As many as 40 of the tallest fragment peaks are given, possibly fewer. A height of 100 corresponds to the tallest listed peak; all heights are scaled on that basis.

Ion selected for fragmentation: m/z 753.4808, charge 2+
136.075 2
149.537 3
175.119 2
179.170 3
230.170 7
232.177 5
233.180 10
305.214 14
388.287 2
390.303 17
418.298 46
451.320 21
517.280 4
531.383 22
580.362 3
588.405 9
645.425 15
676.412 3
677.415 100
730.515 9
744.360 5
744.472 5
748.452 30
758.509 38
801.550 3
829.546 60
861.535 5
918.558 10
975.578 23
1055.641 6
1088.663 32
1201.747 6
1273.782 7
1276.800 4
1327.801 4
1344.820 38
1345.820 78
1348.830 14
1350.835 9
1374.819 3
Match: (+304.21)-ILGGLAPEK(+304.21)
Probability correct: 99%
Could also be: none close
Molecular formula: C57[13C]14H122N12[15N]4O18
Precursor error: -0.2 ppm
Share of listed intensity explained: 69%
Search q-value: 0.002
Protein: CCR4-NOT transcription complex subunit 1 (Cnot1, Q6ZQ08)
Taxon: Mus musculus
Termini: one end was not made by the enzyme
Residues the ladder does not order: none
Ions assigned:
451.320  y1
580.362  y2
677.415  y3
748.452  y4
861.535  y5
918.558  y6
975.578  y7
1088.663  y8
418.298  b1
531.383  b2
588.405  b3
645.425  b4
758.509  b5
829.546  b6
1055.641  b8
390.303  a1
730.515  a5
801.550  a6
744.472  p-H2O++
305.214  tag ion

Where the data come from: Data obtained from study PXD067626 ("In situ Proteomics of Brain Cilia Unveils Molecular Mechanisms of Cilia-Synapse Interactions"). The sample derives from Mus musculus. Recorded for this sample: extract: streptavidin-enriched biotinylated proteins; fraction: fraction 9. The proteins were cleaved with trypsin. Fragmentation mode: HCD.